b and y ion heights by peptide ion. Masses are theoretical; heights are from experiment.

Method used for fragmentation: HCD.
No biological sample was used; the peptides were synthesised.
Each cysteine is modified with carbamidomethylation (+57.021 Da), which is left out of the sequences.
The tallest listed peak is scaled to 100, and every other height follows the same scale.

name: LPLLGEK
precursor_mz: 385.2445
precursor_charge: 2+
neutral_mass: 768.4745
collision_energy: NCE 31
mz: [147.113, 211.144, 276.155, 280.176, 324.228, 328.703, 333.177, 437.312, 446.261, 559.345, 623.376, 656.398]
intensity: [27, 53, 8, 1, 13, 100, 57, 1, 92, 71, 1, 72]
ion: ["y1", "b2", "y2", "y5 2+", "b3", "y6 2+", "y3", "b4", "y4", "y5", "b6", "y6"]

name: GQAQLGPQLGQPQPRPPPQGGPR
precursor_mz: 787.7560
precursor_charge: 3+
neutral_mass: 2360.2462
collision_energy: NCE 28
mz: [175.119, 186.087, 257.124, 272.172, 385.183, 498.267, 529.796, 555.289, 642.352, 706.381, 734.892, 780.400, 791.434, 805.432, 855.463, 893.484, 903.990, 924.497, 932.500, 989.042, 1045.548, 1053.072, 1088.590]
intensity: [1, 16, 11, 1, 7, 10, 2, 5, 12, 2, 24, 1, 9, 1, 2, 1, 52, 3, 100, 37, 1, 7, 8]
ion: ["y1", "b2", "b3", "y2", "b4", "b5", "y10 2+", "b6", "y12 2+", "y13 2+", "y14 2+", "b8", "y15 2+", "y8", "y16 2+", "b9", "y17 2+", "b18 2+", "y18 2+", "y19 2+", "b21 2+", "y20 2+", "y21 2+"]

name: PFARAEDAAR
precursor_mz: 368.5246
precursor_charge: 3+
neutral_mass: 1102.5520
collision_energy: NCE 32
mz: [175.119, 245.128, 317.193, 430.223, 432.220, 503.757, 561.263, 632.300]
intensity: [25, 3, 27, 35, 7, 100, 5, 13]
ion: ["y1", "b2", "y3", "y8 2+", "y4", "y9 2+", "y5", "y6"]

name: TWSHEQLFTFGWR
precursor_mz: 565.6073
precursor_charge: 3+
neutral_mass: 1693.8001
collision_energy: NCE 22
mz: [283.148, 288.134, 333.672, 361.198, 385.167, 407.206, 418.220, 441.709, 515.243, 565.288, 565.767, 639.301, 660.828, 666.336, 704.344, 769.326, 797.383, 813.404, 882.410, 926.488, 1029.479, 1130.526]
intensity: [11, 13, 11, 2, 10, 9, 29, 17, 18, 100, 27, 3, 2, 74, 50, 15, 9, 27, 32, 7, 10, 3]
ion: ["y4 2+", "b2", "y5 2+", "y2", "b6 2+", "y6 2+", "y3", "b7 2+", "b8 2+", "y4", "b9 2+", "b10 2+", "y10 2+", "y5", "y11 2+", "b6", "y12 2+", "y6", "b7", "y7", "b8", "b9"]